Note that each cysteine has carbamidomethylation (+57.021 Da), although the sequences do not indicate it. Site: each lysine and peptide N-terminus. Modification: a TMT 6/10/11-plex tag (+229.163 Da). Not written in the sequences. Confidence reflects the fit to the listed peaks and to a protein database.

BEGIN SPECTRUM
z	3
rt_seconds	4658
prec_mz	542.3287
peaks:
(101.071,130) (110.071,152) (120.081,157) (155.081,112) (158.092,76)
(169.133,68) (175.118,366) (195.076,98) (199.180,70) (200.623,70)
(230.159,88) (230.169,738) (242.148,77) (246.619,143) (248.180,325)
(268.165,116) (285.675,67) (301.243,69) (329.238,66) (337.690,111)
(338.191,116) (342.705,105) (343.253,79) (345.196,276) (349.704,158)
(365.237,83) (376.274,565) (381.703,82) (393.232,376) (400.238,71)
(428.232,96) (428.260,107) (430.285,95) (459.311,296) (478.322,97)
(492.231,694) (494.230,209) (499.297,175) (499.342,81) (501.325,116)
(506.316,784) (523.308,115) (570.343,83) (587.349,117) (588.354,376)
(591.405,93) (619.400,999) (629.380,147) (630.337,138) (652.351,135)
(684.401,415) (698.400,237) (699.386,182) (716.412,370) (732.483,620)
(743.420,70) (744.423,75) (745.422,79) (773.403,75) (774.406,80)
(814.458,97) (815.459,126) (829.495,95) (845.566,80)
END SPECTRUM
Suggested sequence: YLILLQEM[+15.9949]K - 99%
Mods: oxidation on M8
Molecular formula: C70[13C]8H131N13[15N]2O19S
Theoretical neutral mass: 1623.9675 Da
Matched intensity: 48%
Source protein: TBC1 domain family member 2B (Tbc1d2b, Q3U0J8)
Neutral mass: 1623.964 Da
Residues the ladder does not order: none
Matched peaks: y1 at 376.274; y2 at 523.308; y3 at 652.351; b1 at 393.232; b2 at 506.316; b3 at 619.400; b4 at 732.483; b5 at 845.566; y2-CH4SO at 459.311; y3-CH4SO at 588.354; y4-CH4SO at 716.412; y4-H2O++ at 381.703; y5-CH4SO at 829.495; a1 at 365.237; a2 at 478.322; a3 at 591.405; Q immonium at 101.071; intact tag at 230.169

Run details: Sampled organism(s): Mus musculus. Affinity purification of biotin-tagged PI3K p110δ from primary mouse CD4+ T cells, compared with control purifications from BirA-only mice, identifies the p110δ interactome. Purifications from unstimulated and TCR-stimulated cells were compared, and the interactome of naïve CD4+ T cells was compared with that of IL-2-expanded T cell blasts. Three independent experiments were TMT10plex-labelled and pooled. Experimental condition: material: CD4+ T cell blasts; extract: streptavidin affinity purification; mixed: p110δ-AviTag vs control pull-down, unstimulated vs TCR-stimulated. The proteins underwent trypsin digestion. Which instrument and fragmentation? Q Exactive Plus and HCD.